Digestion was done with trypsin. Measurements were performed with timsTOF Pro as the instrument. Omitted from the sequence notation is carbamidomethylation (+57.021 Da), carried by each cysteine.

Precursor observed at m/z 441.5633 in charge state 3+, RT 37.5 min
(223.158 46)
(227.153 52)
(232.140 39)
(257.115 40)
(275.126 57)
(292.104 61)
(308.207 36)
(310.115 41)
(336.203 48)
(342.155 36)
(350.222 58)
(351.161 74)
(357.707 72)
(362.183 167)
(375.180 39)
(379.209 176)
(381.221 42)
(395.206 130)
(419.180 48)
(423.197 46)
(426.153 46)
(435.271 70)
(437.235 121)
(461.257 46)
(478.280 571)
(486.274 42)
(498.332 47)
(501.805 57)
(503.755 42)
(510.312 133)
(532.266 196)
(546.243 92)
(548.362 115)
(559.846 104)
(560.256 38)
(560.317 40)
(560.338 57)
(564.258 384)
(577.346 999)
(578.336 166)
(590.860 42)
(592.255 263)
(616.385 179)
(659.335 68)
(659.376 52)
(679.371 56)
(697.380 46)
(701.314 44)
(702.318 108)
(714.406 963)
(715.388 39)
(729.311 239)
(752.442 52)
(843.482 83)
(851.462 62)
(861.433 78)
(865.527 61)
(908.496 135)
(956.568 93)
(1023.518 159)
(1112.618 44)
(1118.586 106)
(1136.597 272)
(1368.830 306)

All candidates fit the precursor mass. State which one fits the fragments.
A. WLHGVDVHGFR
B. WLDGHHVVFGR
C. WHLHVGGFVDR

Option B.

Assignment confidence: 99%
Explained peaks:
| m/z | ion |
|---|---|
| 232.140 | y2 |
| 379.209 | y3 |
| 478.280 | y4 |
| 577.346 | y5 |
| 714.406 | y6 |
| 357.707 | y6 2+ |
| 851.462 | y7 |
| 908.496 | y8 |
| 1023.518 | y9 |
| 1136.597 | y10 |
| 362.183 | y3-NH3 |
| 461.257 | y4-NH3 |
| 560.317 | y5-NH3 |
| 697.380 | y6-NH3 |
| 503.755 | y9-NH3 2+ |
| 1118.586 | y10-H2O |
| 275.126 | int. HH |
| 310.115 | int. DGH |
| 336.203 | int. HVV |
| 423.197 | int. LDGH |